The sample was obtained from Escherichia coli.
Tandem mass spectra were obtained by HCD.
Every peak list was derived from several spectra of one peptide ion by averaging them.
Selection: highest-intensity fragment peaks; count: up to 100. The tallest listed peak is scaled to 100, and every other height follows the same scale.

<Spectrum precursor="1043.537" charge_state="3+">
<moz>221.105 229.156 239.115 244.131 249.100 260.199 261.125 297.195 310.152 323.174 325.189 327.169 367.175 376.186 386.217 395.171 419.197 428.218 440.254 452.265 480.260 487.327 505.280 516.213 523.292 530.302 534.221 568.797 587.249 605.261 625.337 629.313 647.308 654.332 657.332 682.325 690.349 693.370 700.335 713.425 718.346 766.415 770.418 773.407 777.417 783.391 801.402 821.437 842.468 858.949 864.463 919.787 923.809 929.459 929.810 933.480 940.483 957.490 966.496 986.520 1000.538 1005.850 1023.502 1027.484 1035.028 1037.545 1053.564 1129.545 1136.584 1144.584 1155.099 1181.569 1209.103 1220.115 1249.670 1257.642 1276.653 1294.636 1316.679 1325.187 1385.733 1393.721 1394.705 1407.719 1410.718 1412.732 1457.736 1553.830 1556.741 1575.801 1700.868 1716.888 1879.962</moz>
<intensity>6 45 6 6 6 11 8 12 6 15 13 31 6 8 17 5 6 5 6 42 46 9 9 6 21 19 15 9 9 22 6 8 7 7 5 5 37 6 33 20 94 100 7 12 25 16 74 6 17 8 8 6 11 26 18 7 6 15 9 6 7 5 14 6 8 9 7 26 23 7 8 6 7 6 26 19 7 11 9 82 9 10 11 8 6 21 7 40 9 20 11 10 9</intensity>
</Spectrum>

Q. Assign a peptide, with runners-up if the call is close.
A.
- ITQHPLMSDLIYYPAKKGDDEPENILK | 0.99

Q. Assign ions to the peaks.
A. 260.199: y2; 297.195: PAK internal; 325.189: b3-H2O; 367.175: TQH internal; 452.265: a4; 480.260: b4; 487.327: y4; 568.797: b10^2; 625.337: b11^2; 657.332: PLMSDL internal; 693.370: y12^2; 713.425: y6; 777.417: y14^2; 821.437: b7; 842.468: y7; 858.949: y15^2; 940.483: y16^2; 957.490: y8; 1000.538: b17^2; 1005.850: y26^3; 1023.502: b9; 1037.545: parent-H2O^3; 1053.564: y18^2; 1129.545: y10; 1136.584: b10; 1220.115: y21^2; 1249.670: b11; 1257.642: y11; 1276.653: y22^2; 1316.679: y23-NH3^2; 1325.187: y23^2; 1385.733: y12; 1393.721: y24^2; 1412.732: b12; 1457.736: y25^2; 1553.830: y14; 1575.801: b13; 1716.888: y15; 1879.962: y16